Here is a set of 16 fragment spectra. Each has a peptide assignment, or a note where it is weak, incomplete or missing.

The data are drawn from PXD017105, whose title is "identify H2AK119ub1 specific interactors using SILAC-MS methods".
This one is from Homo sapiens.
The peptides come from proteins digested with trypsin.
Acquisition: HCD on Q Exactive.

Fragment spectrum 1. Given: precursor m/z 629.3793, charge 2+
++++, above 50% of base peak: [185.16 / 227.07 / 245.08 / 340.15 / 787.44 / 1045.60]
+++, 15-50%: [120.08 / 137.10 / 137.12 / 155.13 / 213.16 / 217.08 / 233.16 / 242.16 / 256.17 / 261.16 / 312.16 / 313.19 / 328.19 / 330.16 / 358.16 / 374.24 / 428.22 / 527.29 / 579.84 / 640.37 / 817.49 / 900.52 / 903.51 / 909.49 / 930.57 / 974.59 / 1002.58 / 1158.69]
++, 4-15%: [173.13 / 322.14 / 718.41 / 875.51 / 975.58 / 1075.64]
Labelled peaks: y(6) = 817.49; y(7) = 930.57; y(8) = 1045.60; y(9) = 1158.69; y(9)++ = 579.84; b(2) = 213.16; b(3) = 328.19; a(2) = 185.16
Candidate: VIDLKSE[Carbamidomethyl]LKR (prob. 0.15); or VIDLK[Carbamidomethyl]SELKR (prob. 0.10); or VIDLKSELK[Carbamidomethyl]R (prob. 0.10); or something else (prob. 0.65)

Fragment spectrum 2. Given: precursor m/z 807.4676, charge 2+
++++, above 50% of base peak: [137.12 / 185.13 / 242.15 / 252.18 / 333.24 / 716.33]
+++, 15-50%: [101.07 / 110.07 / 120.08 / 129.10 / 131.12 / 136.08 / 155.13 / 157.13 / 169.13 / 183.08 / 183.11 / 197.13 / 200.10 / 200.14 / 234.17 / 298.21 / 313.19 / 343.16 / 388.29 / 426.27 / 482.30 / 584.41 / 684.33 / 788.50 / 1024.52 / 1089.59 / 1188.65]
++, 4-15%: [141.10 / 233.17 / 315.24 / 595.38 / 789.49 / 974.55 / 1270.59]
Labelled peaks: y(1) = 155.13; y(2) = 252.18; y(3) = 388.29; y(5) = 584.41; y(7) = 788.50; y(10) = 1089.59; y(11) = 1188.65; b(2) = 185.13; b(3) = 298.21; b(4) = 426.27; y(1)-H2O = 137.12; y(2)-H2O = 234.17; a(2) = 157.13; ALQ internal = 313.19; PVK[Label:13C(6)15N(2)] internal = 333.24; QVD internal = 343.16; immonium Q = 101.07; immonium F = 120.08
Candidate: LALQVDADGFPVK[Label:13C(6)15N(2)]PK[Label:13C(6)15N(2)] (prob. 0.99)

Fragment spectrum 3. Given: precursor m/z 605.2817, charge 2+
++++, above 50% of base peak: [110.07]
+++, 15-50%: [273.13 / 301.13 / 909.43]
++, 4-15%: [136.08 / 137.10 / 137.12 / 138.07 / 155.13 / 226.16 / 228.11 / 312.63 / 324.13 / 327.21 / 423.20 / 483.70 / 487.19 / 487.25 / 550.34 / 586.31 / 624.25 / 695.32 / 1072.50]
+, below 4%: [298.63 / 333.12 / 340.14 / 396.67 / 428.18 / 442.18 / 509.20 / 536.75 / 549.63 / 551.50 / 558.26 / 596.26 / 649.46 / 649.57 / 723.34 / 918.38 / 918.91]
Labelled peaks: y(1) = 155.13; y(2) = 226.16; y(3) = 327.21; y(4) = 487.25; y(5) = 586.31; y(8) = 909.43; y(9) = 1072.50; y(9)++ = 536.75; b(2) = 301.13; b(4) = 487.19; b(5) = 624.25; b(5)++ = 312.63; b(7)++ = 442.18; y(1)-H2O = 137.12; b(3)-H2O = 340.14; b(8)-H2O++ = 483.70; a(2) = 273.13; a(5) = 596.26; GEH internal = 324.13; C[Carbamidomethyl]TA internal = 333.12; GEHV internal = 423.20; immonium H = 110.07; immonium Y = 136.08
Candidate: HYGEHVC[Carbamidomethyl]TAK[Label:13C(6)15N(2)] (prob. 0.99)

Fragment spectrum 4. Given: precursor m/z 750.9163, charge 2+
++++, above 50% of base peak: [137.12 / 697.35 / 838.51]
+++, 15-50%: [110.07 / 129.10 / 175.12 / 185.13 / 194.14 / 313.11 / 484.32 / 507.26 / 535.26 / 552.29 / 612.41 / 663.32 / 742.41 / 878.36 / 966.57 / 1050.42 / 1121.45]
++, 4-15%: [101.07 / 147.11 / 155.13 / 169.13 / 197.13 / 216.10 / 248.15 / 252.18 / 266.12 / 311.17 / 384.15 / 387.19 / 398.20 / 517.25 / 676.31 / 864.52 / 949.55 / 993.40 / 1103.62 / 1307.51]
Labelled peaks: y(1) = 175.12; y(4) = 484.32; y(5) = 612.41; y(7) = 838.51; y(8) = 966.57; y(9) = 1103.62; b(2) = 197.13; b(3) = 311.17; b(4) = 398.20; b(5) = 535.26; b(6) = 663.32; y(8)-NH3 = 949.55; b(5)-H2O = 517.25; a(2) = 169.13; a(5) = 507.26; parent-NH3++ = 742.41; HQ internal = 266.12; immonium Q = 101.07; immonium H = 110.07
Candidate: [Delta:H(2)C(2)]-LGNSHQPEKPLVR (prob. 0.90)

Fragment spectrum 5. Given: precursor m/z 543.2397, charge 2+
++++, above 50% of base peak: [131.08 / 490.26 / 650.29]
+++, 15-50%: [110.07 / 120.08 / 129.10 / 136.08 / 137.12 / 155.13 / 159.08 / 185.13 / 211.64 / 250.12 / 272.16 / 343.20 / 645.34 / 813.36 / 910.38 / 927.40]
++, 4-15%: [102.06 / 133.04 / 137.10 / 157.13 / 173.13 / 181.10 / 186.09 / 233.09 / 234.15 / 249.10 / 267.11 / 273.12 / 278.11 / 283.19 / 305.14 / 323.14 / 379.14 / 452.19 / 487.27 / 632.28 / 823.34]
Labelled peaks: y(1) = 185.13; y(2) = 272.16; y(3) = 343.20; y(4) = 490.26; y(5) = 650.29; y(6) = 813.36; y(7) = 927.40; b(2) = 159.08; b(3) = 273.12; y(5)-H2O = 632.28; y(7)-NH3 = 910.38; a(2) = 131.08; AN internal = 186.09; NY-CO internal = 250.12; NY internal = 278.11; C[Carbamidomethyl]FA internal = 379.14; immonium F = 120.08; immonium C(cam) = 133.04; immonium Y = 136.08
Candidate: SANYC[Carbamidomethyl]FASR[Label:13C(6)15N(4)] (prob. 0.99)

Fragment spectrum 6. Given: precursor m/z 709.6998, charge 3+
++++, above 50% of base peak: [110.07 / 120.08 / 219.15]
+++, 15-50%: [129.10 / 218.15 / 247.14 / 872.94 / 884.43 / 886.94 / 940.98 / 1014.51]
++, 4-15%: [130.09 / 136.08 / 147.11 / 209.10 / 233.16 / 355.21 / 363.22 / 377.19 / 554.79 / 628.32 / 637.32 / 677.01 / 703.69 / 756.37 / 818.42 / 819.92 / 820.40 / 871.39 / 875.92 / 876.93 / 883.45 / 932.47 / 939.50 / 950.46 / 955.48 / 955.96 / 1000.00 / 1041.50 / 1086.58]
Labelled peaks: y(1) = 147.11; y(2) = 218.15; y(3) = 355.21; y(7) = 871.39; y(9) = 1041.50; y(14)++ = 819.92; y(15)++ = 884.43; y(16)++ = 940.98; y(17)++ = 1014.51; b(2) = 247.14; b(9) = 1086.58; b(15)++ = 886.94; b(16)++ = 955.48; y(1)-H2O = 129.10; y(1)-NH3 = 130.09; y(15)-NH3++ = 875.92; y(16)-NH3++ = 932.47; a(2) = 219.15; parent-H2O+++ = 703.69; HA internal = 209.10; immonium H = 110.07; immonium F = 120.08; immonium Y = 136.08
Candidate: VFLENVIRDAVTYTEHAK + a sodium ion in place of a proton (+21.982 Da) (site open) (prob. 0.90)

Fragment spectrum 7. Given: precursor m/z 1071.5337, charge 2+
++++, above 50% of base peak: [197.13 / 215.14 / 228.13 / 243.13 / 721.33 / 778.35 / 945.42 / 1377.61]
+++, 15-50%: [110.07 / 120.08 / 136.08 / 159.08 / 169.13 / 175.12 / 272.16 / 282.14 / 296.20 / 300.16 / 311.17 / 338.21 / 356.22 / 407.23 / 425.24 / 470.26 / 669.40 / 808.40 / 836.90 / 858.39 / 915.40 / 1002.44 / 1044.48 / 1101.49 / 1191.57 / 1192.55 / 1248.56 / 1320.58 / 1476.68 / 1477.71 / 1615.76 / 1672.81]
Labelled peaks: y(1) = 175.12; y(6) = 721.33; y(7) = 858.39; y(8) = 945.42; y(9) = 1044.48; y(10) = 1191.57; y(11) = 1377.61; y(12) = 1476.68; y(14) = 1672.81; y(14)++ = 836.90; b(2) = 243.13; b(3) = 356.22; b(4) = 470.26; b(3)-H2O = 338.21; a(2) = 215.14; PV-CO internal = 169.13; PV internal = 197.13; LN internal = 228.13; PVV internal = 296.20; NPV internal = 311.17; immonium H = 110.07; immonium F = 120.08
Candidate: ELLNPVVE[Carbamidomethyl]FVSHPSTTC[Carbamidomethyl]R (prob. 0.65); or ELLNPVVEFVSH[Carbamidomethyl]PSTTC[Carbamidomethyl]R (prob. 0.05); or something else (prob. 0.30)

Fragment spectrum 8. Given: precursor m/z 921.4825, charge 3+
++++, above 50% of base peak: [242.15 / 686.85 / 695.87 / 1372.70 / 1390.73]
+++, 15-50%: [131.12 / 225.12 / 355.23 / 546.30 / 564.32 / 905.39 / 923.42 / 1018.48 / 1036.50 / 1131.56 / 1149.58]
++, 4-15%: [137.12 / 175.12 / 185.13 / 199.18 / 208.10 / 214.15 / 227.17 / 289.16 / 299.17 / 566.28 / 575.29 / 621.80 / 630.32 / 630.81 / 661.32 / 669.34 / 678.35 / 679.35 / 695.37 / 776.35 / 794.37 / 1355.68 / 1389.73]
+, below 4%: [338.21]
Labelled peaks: y(1) = 175.12; y(2) = 289.16; b(2) = 242.15; b(2)-NH3 = 225.12; a(2) = 214.15
Candidate: QLQLDNSILTVTFDTVSGSAMLHNR isolated at M+2 (prob. 0.35); or something else (prob. 0.65)

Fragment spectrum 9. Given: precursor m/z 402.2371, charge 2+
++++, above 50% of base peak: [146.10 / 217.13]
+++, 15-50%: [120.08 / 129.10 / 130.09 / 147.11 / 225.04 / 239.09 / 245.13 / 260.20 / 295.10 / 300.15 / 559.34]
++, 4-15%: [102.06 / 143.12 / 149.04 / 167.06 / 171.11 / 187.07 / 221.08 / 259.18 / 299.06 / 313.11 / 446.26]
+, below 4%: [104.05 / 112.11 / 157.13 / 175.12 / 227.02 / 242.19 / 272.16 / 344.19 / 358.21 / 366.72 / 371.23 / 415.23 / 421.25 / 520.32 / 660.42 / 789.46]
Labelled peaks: y(1) = 147.11; y(2) = 260.20; y(4) = 446.26; y(5) = 559.34; b(2) = 245.13; b(3) = 358.21; b(4) = 415.23; y(1)-H2O = 129.10; y(1)-NH3 = 130.09; y(2)-H2O = 242.19; y(3)-H2O = 371.23; a(2) = 217.13; LG-CO internal = 143.12; LG internal = 171.11; GE internal = 187.07; LGE internal = 300.15; immonium E = 102.06; immonium F = 120.08
Candidate: [Delta:H(2)C(2)]-AFLGELK (prob. 0.85); or something else (prob. 0.15)

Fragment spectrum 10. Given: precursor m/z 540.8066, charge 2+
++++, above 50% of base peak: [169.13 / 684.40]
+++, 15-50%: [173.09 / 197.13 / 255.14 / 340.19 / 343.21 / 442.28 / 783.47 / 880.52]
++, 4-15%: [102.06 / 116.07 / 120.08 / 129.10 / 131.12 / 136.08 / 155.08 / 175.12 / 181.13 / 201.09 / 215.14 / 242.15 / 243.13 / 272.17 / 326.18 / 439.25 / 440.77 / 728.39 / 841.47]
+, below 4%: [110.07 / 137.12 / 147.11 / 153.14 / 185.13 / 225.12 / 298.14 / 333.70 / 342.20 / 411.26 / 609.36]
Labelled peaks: y(1) = 175.12; y(2) = 272.17; y(3) = 343.21; y(4) = 442.28; y(6) = 684.40; y(7) = 783.47; y(8) = 880.52; y(8)++ = 440.77; b(2) = 201.09; b(3) = 298.14; y(2)-NH3 = 255.14; y(3)-NH3 = 326.18; y(6)-H2O++ = 333.70; a(2) = 173.09; PV-CO internal = 169.13; PV internal = 197.13; VE[Methyl]-CO internal = 215.14; VE[Methyl]-H2O internal = 225.12; VE[Methyl] internal = 243.13; PVE[Methyl] internal = 340.19; VE[Methyl]V internal = 342.20; PVE[Methyl]V internal = 439.25; PVE[Methyl]VVA internal = 609.36; immonium E = 102.06
Candidate: AEPVE[Methyl]VVAPR (prob. 0.90)

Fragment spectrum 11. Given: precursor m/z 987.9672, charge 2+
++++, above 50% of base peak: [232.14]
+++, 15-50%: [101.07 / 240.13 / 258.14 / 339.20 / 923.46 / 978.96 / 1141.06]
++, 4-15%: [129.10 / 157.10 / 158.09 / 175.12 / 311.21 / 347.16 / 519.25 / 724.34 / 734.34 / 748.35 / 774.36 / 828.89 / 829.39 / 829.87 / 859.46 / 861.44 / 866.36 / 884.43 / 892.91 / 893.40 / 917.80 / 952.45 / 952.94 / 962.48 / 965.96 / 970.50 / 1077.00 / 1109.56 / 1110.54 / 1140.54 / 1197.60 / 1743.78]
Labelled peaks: y(1) = 175.12; y(2) = 232.14; y(3) = 347.16; y(5) = 519.25; y(7) = 748.35; y(8) = 861.44; y(9) = 962.48; y(10) = 1109.56; y(16)++ = 952.45; b(7) = 866.36; b(15) = 1743.78; y(1)-NH3 = 158.09; y(14)-H2O++ = 828.89; y(14)-NH3++ = 829.39; y(15)-H2O++ = 892.91; y(15)-NH3++ = 893.40; parent-H2O++ = 978.96; immonium Q = 101.07
Candidate: ATQQQH[Carbamidomethyl]DFTLTQTADGR (prob. 0.45); or ATQQQHD[Carbamidomethyl]FTLTQTADGR (prob. 0.25); or [Carbamidomethyl]-ATQQQHDFTLTQTADGR (prob. 0.05); or something else (prob. 0.25)

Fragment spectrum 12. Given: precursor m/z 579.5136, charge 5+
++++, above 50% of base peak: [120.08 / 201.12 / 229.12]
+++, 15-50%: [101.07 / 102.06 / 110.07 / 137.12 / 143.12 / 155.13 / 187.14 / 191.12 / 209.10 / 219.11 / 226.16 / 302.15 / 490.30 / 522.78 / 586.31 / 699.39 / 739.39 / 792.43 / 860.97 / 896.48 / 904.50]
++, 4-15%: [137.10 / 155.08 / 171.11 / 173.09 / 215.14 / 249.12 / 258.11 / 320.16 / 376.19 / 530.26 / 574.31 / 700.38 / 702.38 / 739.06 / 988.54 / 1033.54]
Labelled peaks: y(1) = 155.13; y(2) = 226.16; y(8) = 904.50; y(9) = 1033.54; y(12)++ = 700.38; y(14)++ = 792.43; y(15)++ = 860.97; y(15)+++ = 574.31; y(16)++ = 896.48; y(18)++ = 988.54; y(19)+++ = 702.38; b(2) = 229.12; b(3) = 376.19; y(1)-H2O = 137.12; b(5)-H2O = 530.26; b(14)-NH3++ = 739.39; a(2) = 201.12; AT-H2O internal = 155.08; AT internal = 173.09; TL-CO internal = 187.14; FA-CO internal = 191.12; AH internal = 209.10; TL internal = 215.14; FA internal = 219.11; QE internal = 258.11; FAT-H2O internal = 302.15; FAT internal = 320.16; immonium Q = 101.07; immonium E = 102.06; immonium H = 110.07; immonium F = 120.08
Candidate: VEFATLQEALAHALTEK[Label:13C(6)15N(2)]EGK[Label:13C(6)15N(2)]DQELAK[Label:13C(6)15N(2)] (prob. 0.90)

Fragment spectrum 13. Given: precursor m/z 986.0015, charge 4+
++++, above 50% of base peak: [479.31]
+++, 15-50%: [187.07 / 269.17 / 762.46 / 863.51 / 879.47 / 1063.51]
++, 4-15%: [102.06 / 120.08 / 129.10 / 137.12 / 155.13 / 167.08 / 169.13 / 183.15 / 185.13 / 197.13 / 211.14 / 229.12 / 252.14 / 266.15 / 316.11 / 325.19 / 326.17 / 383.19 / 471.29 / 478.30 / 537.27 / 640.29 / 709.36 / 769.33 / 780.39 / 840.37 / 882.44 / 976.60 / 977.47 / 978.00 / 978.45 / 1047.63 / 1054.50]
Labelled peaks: y(1) = 155.13; y(2) = 269.17; y(4) = 479.31; y(7) = 762.46; y(8) = 863.51; y(9) = 976.60; y(10) = 1047.63; b(5) = 537.27; b(7) = 709.36; b(8) = 780.39; b(9) = 879.47; b(16)++ = 882.44; b(20)++ = 1063.51; y(1)-H2O = 137.12; y(2)-NH3 = 252.14; b(20)-H2O++ = 1054.50; PV-CO internal = 169.13; PI-CO internal = 183.15; AL internal = 185.13; EG internal = 187.07; PV internal = 197.13; PI internal = 211.14; DL internal = 229.12; GEE internal = 316.11; PIN internal = 325.19; PVE internal = 326.17; PVEG internal = 383.19; immonium E = 102.06; immonium F = 120.08
Candidate: K[Label:13C(6)15N(2)]GDLDTAAVK[Label:13C(6)15N(2)]VEFDEEFSGAPVEGAGEEALTPSVPINK[Label:13C(6)15N(2)] (prob. 0.90)

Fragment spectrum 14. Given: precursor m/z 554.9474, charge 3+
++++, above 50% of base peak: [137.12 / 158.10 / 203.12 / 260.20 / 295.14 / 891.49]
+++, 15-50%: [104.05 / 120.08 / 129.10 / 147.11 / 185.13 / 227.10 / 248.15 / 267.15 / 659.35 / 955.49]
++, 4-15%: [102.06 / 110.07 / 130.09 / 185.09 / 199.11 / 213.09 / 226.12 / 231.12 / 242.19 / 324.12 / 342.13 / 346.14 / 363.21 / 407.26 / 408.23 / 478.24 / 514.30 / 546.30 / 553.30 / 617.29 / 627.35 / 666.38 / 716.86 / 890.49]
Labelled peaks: y(1) = 185.13; y(5) = 617.29; y(8) = 955.49; y(8)++ = 478.24; y(9)++ = 546.30; y(11)++ = 659.35; y(12)++ = 716.86; b(2) = 231.12; b(3) = 346.14; y(5)-CH4SO = 553.30; y(6)-CH4SO = 666.38; y(8)-CH4SO = 891.49; y(9)-CH4SO++ = 514.30; y(11)-CH4SO++ = 627.35; a(2) = 203.12; DPE-H2O internal = 324.12; DPE internal = 342.13; PEK[Label:13C(6)15N(2)] internal = 363.21; immonium E = 102.06; immonium M = 104.05
Candidate: MVDPEK[Label:13C(6)15N(2)]PQLGM[Oxidation]IDR[Label:13C(6)15N(4)] (prob. 0.75); or something else (prob. 0.25)

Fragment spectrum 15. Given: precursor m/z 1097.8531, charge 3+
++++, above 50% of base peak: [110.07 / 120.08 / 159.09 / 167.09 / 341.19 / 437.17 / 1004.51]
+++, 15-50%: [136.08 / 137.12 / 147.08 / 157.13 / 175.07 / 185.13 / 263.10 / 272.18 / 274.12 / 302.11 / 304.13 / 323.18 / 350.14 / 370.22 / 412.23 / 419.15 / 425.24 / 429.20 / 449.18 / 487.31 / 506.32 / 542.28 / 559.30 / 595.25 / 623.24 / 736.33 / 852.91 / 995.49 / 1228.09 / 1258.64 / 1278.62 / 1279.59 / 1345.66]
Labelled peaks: y(2) = 341.19; y(3) = 412.23; y(4) = 559.30; y(11) = 1258.64; y(12) = 1345.66; y(18)++ = 1004.51; y(23)++ = 1228.09; y(24)++ = 1278.62; b(2) = 175.07; b(4) = 437.17; b(5) = 623.24; b(6) = 736.33; y(2)-H2O = 323.18; y(18)-H2O++ = 995.49; b(3)-H2O = 304.13; b(4)-H2O = 419.15; a(2) = 147.08; a(5) = 595.25; FD internal = 263.10; DW-CO internal = 274.12; DW internal = 302.11; SFD internal = 350.14; DPLV internal = 425.24; FDW internal = 449.18; immonium H = 110.07; immonium F = 120.08; immonium W = 159.09
Candidate: SSFDWLTGSSTDPLVDHTSPSSDSLLFAH[Carbamidomethyl]K (prob. 0.40); or something else (prob. 0.60)

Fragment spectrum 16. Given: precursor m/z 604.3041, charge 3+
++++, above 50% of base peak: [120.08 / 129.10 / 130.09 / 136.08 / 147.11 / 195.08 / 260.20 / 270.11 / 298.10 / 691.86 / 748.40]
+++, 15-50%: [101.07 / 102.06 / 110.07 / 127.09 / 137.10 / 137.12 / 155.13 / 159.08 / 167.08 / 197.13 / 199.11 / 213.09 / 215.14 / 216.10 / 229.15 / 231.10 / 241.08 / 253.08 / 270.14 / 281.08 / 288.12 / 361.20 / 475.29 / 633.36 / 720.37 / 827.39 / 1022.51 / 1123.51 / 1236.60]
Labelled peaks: y(1) = 147.11; y(2) = 260.20; y(4) = 475.29; y(6) = 633.36; y(9) = 1022.51; y(12)++ = 691.86; y(13)++ = 748.40; y(1)-H2O = 129.10; y(1)-NH3 = 130.09; b(2)-H2O = 298.10; a(1) = 102.06; a(2) = 288.12; SA internal = 159.08; SQ internal = 216.10; GFR internal = 361.20; immonium Q = 101.07; immonium F = 120.08; immonium Y = 136.08
Candidate: EE[Carbamidomethyl]LGFRPEYSASQLK (prob. 0.15); or [Carbamidomethyl]-EELGFRPEYSASQLK (prob. 0.10); or E[Carbamidomethyl]ELGFRPEYSASQLK (prob. 0.10); or something else (prob. 0.65)